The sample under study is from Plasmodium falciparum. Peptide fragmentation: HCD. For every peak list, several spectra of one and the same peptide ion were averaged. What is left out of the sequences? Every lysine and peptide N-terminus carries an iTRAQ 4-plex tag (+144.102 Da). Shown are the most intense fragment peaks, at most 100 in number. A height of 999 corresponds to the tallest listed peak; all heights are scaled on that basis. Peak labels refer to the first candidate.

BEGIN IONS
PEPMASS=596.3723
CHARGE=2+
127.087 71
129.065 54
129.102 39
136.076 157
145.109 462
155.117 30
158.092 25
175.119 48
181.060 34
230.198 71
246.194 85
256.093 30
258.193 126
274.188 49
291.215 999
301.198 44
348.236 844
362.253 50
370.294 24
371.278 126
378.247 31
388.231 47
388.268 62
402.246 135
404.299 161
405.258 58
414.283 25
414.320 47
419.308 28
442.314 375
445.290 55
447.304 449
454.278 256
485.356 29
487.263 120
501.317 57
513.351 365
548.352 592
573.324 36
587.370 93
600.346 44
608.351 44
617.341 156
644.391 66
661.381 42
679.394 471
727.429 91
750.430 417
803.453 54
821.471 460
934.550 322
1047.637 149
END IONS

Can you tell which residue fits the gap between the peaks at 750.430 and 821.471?
Peak-to-peak difference 71.041; matches alanine (A), residue mass 71.037.

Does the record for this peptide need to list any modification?
No reportable modification.

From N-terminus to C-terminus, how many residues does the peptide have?
Residues: 9.

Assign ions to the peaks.
291.22 [y1 +K]; 348.24 [y2 +G]; 447.30 [y3 +V]; 548.35 [y4 +T]; 679.39 [y5 +M]; 750.43 [y6 +A]; 821.47 [y7 +A]; 934.55 [y8 +I]; 258.19 [b1 +I]; 371.28 [b2 +I]; 442.31 [b3 +A]; 513.35 [b4 +A]; 644.39 [b5 +M]; 274.19 [y1-NH3]; 661.38 [y5-H2O]; 803.45 [y7-H2O]; 727.43 [b6-H2O]; 230.20 [a1]; 414.32 [a3]; 485.36 [a4]; 587.37 [precursor-H2O²⁺]; 145.11 [whole tag]

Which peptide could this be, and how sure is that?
{"IIAAMTVGK": "99%"}

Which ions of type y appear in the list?
y1, y2, y3, y4, y5, y6, y7 and y8.

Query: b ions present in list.
b1, b2, b3, b4 and b5.

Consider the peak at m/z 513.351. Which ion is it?
The peak at m/z 513.351 belongs to b4, i.e. the first 4 residues (IIAA), charge 1+.